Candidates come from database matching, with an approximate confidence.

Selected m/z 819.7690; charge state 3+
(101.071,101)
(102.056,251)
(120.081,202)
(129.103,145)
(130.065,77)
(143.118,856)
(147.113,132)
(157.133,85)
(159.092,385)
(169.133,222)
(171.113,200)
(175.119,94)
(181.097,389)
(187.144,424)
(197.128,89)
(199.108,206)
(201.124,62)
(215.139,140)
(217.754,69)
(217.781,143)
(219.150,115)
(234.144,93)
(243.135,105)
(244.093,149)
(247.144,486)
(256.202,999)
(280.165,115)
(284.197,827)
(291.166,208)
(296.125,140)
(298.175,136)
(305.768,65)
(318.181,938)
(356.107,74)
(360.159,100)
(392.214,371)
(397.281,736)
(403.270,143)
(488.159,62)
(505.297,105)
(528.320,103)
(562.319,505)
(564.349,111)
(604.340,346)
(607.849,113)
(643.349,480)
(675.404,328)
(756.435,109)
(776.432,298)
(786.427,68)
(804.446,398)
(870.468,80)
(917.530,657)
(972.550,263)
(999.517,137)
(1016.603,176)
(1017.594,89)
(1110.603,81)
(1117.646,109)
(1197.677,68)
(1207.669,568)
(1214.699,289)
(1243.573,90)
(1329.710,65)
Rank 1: (+57.02)-ILLMDLNEEDPTVLELGITGSK
Confidence in the match: 90%
Share of listed intensity explained: 67%
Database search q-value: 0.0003
Protein: Serum paraoxonase/arylesterase 1 (PON1, P27169)
Species: Homo sapiens
Measured neutral mass: 2456.285 Da
Ions assigned:
147.113: y(1)
234.144: y(2)
291.166: y(3)
392.214: y(4)
505.297: y(5)
562.319: y(6)
675.404: y(7)
804.446: y(8)
917.530: y(9)
1016.603: y(10)
1117.646: y(11)
1214.699: y(12)
607.849: y(12)++
171.113: b(1)
284.197: b(2)
397.281: b(3)
528.320: b(4)
643.349: b(5)
756.435: b(6)
870.468: b(7)
999.517: b(8)
129.103: y(1)-H2O
786.427: y(8)-H2O
1197.677: y(12)-NH3
143.118: a(1)
256.202: a(2)
181.097: internal-PT-H2O
187.144: internal-IT-CO
197.128: internal-IT-H2O
199.108: internal-PT
201.124: internal-TV
215.139: internal-IT
243.135: internal-LE
244.093: internal-NE
280.165: internal-PTV-H2O
298.175: internal-PTV
360.159: internal-LMD
488.159: internal-NEED
102.056: E immonium

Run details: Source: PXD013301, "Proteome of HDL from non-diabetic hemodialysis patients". Taxon: Homo sapiens. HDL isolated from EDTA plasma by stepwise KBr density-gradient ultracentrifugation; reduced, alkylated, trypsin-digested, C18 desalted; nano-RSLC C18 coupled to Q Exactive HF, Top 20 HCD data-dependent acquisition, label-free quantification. Sample details: material: HDL from plasma; clinical group: hemodialysis, non-diabetic. Enzymatic digestion was performed using trypsin.